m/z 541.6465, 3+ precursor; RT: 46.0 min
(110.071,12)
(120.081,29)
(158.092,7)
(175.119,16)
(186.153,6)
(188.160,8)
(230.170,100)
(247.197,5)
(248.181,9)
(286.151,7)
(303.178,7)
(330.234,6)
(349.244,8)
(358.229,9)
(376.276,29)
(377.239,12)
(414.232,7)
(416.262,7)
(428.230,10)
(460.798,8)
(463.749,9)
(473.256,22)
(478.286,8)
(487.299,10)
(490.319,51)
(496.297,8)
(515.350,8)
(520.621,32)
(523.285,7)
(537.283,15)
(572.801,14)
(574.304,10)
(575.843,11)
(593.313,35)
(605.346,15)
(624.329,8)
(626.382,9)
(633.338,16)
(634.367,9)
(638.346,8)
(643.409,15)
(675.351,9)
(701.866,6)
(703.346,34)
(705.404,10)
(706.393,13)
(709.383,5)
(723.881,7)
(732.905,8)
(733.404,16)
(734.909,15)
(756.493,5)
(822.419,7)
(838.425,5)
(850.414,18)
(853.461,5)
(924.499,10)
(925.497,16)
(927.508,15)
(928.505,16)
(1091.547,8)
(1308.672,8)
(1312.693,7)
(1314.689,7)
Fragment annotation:
376.276 → y(1)
460.798 → y(5)^2+
575.843 → y(7)^2+
358.229 → b(1)
473.256 → b(2)
574.304 → b(3)
703.346 → b(4)
850.414 → b(5)
1091.547 → b(7)
624.329 → b(8)^2+
515.350 → y(2)-NH3
643.409 → y(3)-NH3
756.493 → y(4)-NH3
330.234 → a(1)
675.351 → a(4)
822.419 → a(5)
120.081 → F immonium
230.170 → cleaved tag
Rank 1: [TMT6plex]-QDTEFIQRK[TMT6plex], 0.99
Mods: a TMT 6/10/11-plex tag on the N-terminus and a TMT 6/10/11-plex tag on K9
Error: -1.0 ppm
Cleavages seen: 7 of 8
Protein match: Complex I intermediate-associated protein 30, mitochondrial (Ndufaf1, Q9CWX2)
Protein positions: 226-234
Observed mass: 1621.918 Da
Order not fixed by the main ion series: I6-Q7

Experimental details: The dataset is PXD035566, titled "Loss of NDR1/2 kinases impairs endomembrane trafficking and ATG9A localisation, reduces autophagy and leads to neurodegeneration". The sample was taken from Mus musculus. Conditions of this sample: strain: C57BL/6J background; material: hippocampus; time: postnatal day 20; extract: total proteome (phospho-enrichment flow-through), high-pH reversed-phase fraction; tmt mix: 5 control and 5 Ndr1/2 double knockout hippocampi; fraction: high-pH fraction 4. For digestion, trypsin was used. Data were collected with HCD fragmentation on Orbitrap Eclipse.